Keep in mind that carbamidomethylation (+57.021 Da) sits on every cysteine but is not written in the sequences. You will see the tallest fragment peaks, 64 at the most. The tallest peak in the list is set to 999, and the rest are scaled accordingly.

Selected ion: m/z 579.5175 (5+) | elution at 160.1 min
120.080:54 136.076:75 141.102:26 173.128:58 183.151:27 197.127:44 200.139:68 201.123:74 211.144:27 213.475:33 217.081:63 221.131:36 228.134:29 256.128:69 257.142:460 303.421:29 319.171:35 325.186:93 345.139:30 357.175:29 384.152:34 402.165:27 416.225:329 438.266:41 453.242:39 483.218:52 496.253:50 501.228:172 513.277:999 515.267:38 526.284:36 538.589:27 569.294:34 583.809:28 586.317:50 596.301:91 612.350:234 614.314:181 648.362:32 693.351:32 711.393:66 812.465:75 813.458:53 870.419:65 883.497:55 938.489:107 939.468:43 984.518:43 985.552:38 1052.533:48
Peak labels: 319.171 y3 +SGR; 416.225 y4 +P; 513.277 y5 +P; 257.142 y5^2; 612.350 y6 +V; 812.465 y8 +TV; 883.497 y9 +A; 501.228 b6; 614.314 b7 +I; 938.489 b10 +PIN; 496.253 y5-17; 483.218 b6-18; 596.301 b7-18; 693.351 b8-18; 586.317 a7; 173.128 internal-IS-28; 183.151 internal-IP-28; 197.127 internal-VP; 200.139 internal-IN-28; 201.123 internal-IS; 211.144 internal-IP; 217.081 internal-SE; 228.134 internal-IN; 325.186 internal-PIN; 345.139 internal-SAAD
Call: VGSAADIPINISETDLSLLTATVVPPSGR
Certainty: highly likely, 90%
Modified residues: none | Chemical formula: C126H213N33O44 | Theoretical neutral mass: 2892.5444 Da | Mass error: +2.3 ppm | Share of listed intensity explained: 77% | Protein match: Filamin-A (FLNA, P21333) | Taxon: Homo sapiens | Neutral mass: 2892.551 Da

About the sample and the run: The specimen is from Homo sapiens. Sample conditions: material: L-PRF conditioned medium; extract: conditioned medium, 3 kDa ultrafiltration. Proteins were digested with trypsin. Note that the data were acquired on LTQ Orbitrap Elite with HCD fragmentation.